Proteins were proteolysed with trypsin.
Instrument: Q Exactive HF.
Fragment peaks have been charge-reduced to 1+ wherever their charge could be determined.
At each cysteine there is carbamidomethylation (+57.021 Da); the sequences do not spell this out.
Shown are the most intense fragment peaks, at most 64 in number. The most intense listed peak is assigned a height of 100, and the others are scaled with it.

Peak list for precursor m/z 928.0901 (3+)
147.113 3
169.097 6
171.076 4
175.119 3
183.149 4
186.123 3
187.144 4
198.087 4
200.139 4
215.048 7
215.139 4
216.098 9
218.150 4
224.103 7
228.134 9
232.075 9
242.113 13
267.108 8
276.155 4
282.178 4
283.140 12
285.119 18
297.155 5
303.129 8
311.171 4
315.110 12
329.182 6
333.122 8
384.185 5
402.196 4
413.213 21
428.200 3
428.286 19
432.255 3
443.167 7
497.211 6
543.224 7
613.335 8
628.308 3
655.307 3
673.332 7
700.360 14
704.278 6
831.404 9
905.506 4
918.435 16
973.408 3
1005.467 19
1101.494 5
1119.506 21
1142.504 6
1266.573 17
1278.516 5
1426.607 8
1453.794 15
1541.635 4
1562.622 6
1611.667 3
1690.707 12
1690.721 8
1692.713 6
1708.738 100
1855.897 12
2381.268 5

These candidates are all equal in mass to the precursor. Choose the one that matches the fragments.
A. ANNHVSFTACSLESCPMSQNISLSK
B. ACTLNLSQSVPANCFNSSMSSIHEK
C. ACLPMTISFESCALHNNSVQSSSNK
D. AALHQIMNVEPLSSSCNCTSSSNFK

It is B, ACTLNLSQSVPANCFNSSMSSIHEK. b and y ions that find a matching peak: 1 for A, 15 for B, 2 for C and 1 for D.

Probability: 99%
Assigned peaks:
1708.738: y15
413.213: y3
1119.506: y10
1005.467: y9
285.119: int. SQS-H2O
1266.573: y11
918.435: y8
700.360: y6
283.140: int. PAN
315.110: b3-H2O
216.098: int. SQ
232.075: b2
831.404: y7
228.134: int. LN
333.122: b3
1690.721: y15-H2O
303.129: int. SQS
1426.607: y12
267.108: int. HE
613.335: y5
673.332: b6
543.224: b5-NH3
443.167: int. PANC
169.097: int. PA
704.278: int. PANCFN
329.182: int. TLN
1101.494: y10-H2O
198.087: int. SQ-H2O
402.196: int. SQSV
200.139: int. LN-CO
276.155: y2
311.171: int. TLN-H2O
187.144: int. TL-CO
215.139: int. TL
428.200: b4-H2O
147.113: y1